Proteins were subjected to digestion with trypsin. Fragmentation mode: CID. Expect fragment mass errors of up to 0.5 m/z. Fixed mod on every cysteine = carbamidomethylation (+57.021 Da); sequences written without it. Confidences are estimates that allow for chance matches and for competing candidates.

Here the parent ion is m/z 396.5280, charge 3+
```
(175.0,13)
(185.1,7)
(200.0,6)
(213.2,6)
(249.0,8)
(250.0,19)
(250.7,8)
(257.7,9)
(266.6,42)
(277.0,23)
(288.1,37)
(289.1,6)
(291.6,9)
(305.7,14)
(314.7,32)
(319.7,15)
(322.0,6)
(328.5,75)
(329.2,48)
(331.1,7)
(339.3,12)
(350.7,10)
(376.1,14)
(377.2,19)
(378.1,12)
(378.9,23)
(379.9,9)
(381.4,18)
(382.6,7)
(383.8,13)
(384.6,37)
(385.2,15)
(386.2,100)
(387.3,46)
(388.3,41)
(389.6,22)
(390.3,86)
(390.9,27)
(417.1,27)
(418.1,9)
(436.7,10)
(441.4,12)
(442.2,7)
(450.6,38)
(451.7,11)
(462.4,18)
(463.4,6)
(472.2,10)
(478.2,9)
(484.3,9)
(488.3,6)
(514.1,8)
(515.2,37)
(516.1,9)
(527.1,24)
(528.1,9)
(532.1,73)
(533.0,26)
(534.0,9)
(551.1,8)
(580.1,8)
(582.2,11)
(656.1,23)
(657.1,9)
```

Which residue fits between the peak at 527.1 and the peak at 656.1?
The interval measures 129.0 and matches glutamate (E), residue mass 129.0.

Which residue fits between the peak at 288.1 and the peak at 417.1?
The gap is 129.0, which matches glutamate (E), residue mass 129.0.

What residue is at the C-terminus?
Arginine, i.e. R.

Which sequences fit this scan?
#1 FHELEDEIR, probability 0.95

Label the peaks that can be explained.
y1 175.0
y2 288.1
y3 417.1
y4 532.1
y4^2+ 266.6
y5^2+ 331.1
b4 527.1
b5 656.1
b5^2+ 328.5
b6^2+ 386.2
b7^2+ 450.6
y4-18 514.1
y5-18^2+ 322.0
p-18^3+ 390.3
y3 isotope 418.1
b4 isotope 528.1
y4 isotope 533.0
b5 isotope 657.1

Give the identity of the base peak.
The signal at m/z 386.2 is annotated b6^2+: the first 6 residues (FHELED), charge 2+.

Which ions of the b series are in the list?
b4, b5, b6 and b7.

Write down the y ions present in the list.
y1, y2, y3, y4 and y5.